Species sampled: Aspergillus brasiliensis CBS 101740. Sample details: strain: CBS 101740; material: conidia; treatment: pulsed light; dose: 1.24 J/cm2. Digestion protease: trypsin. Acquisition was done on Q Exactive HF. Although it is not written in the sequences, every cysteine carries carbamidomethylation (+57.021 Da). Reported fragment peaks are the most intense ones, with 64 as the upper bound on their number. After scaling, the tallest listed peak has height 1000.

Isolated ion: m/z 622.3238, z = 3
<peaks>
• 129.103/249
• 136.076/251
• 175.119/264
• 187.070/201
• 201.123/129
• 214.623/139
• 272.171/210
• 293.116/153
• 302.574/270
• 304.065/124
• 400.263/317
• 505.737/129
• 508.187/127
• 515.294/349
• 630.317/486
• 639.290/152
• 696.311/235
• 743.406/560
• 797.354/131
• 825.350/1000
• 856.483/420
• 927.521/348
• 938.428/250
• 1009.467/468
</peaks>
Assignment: RGDYFGELALLDDKPR (0.99)
Calculated monoisotopic mass: 1863.9479 Da
Precursor mass error: +0.9 ppm
Intensity explained: 81%
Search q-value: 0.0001
Protein match: cAMP-dependent protein kinase regulatory subunit (ASPBRDRAFT_43348, A0A1L9UJU7)
Position in protein: 353-368
Species: Aspergillus brasiliensis
Order not fixed by the main ion series: R1-F5
Fragment assignments:
ion	m/z
immonium Y	136.076
y1	175.119
int(GE)	187.070
y2	272.171
y3	400.263
y4	515.294
y5	630.317
b5	639.290
b6	696.311
y6	743.406
a7	797.354
b7	825.350
y7	856.483
y8	927.521
b8	938.428
b9	1009.467